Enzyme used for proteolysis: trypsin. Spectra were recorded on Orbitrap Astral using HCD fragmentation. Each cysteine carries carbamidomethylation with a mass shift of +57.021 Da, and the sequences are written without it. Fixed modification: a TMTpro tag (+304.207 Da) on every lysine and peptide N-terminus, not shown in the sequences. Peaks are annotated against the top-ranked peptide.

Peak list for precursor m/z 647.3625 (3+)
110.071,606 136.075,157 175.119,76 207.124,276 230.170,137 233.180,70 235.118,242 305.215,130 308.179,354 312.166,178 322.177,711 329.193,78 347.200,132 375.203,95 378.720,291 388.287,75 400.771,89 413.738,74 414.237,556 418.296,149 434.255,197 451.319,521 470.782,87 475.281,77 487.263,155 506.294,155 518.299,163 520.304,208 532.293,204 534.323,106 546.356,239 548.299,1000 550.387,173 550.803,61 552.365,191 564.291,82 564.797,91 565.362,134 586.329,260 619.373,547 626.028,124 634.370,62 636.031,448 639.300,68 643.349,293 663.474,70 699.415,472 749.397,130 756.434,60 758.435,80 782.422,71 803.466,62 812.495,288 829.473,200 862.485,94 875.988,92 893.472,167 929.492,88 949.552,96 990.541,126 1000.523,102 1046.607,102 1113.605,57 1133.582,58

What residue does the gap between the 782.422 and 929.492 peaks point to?
The step is 147.070; phenylalanine (F) has residue mass 147.068 and matches it.

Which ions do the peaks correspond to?
110.071 = imm H, 305.215 = intact tag, 322.177 = b3++, 378.720 = b4++, 414.237 = b5++, 451.319 = y1, 470.782 = b6++, 506.294 = b2, 548.299 = y7-H2O++, 552.365 = y2, 643.349 = b3, 756.434 = b4, 782.422 = y4, 929.492 = y5, 1000.523 = y6, 1113.605 = y7

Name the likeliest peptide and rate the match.
NSHIAIAFDDTK (prob. 98%)

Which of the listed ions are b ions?
b2, b3, b4, b5 and b6.

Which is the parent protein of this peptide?
Laminin subunit alpha-2 (LAMA2, P24043), residues 2771 to 2782.